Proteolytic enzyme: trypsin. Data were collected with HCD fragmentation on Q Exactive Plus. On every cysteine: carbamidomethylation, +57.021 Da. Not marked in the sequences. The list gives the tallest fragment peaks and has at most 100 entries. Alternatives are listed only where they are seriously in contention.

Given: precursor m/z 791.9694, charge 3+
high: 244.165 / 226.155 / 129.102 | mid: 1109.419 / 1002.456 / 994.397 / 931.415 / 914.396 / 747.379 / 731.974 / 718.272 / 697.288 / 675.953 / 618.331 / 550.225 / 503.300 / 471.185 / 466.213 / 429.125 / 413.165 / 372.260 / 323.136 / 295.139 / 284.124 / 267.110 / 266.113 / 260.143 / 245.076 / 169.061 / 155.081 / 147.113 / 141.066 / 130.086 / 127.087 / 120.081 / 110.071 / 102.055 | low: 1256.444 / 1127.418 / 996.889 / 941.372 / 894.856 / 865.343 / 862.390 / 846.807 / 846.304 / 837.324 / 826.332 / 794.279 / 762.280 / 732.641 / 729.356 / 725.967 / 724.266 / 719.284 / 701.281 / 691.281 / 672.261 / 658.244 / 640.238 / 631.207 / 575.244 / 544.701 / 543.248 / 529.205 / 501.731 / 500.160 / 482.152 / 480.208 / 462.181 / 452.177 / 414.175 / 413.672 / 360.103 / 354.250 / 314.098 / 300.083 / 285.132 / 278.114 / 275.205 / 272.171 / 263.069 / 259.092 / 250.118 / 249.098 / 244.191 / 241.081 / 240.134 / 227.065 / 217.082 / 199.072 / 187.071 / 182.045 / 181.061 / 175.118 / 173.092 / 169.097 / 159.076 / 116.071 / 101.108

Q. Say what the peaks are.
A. y1 (147.11) | y2 (244.17) | y3 (372.26) | y4 (503.30) | y5 (618.33) | y7 (862.39) | b2 (187.07) | b3 (284.12) | b10 (1127.42) | y1-H2O (129.10) | y1-NH3 (130.09) | y2-H2O (226.16) | y3-H2O (354.25) | y6-H2O (729.36) | y8-H3PO4 (931.42) | y8-H3PO4++ (466.21) | y9-H3PO4 (1002.46) | y9-H3PO4++ (501.73) | y10-H3PO4++ (575.24) | y12-H3PO4++ (697.29) | b2-H2O (169.06) | b3-H2O (266.11) | b4-H2O (323.14) | b5-H2O (452.18) | b7-H2O (718.27) | b8-H2O (865.34) | b9-H2O (994.40) | b10-H2O (1109.42) | b11-H2O (1256.44) | a1 (102.06) | a2 (159.08) | int. GP-CO (127.09) | int. GP (155.08) | int. ED-CO (217.08) | int. ED-H2O (227.07) | int. EE-H2O (241.08) | int. ED (245.08) | int. EH-H2O (249.10) | int. EE (259.09) | int. MK (260.14) | int. DM(ox) (263.07) | int. EH (267.11) | int. HF (285.13) | int. DED (360.10) | int. PGEE (413.17) | int. EHF (414.18) | int. HFED (529.21) | int. PGEEH (550.23) | immonium K (101.11) | immonium H (110.07) | immonium F (120.08)

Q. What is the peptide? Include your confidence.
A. EGPGEEHFEDM(ox)AS(ph)DEDMKPK
Reliability: confident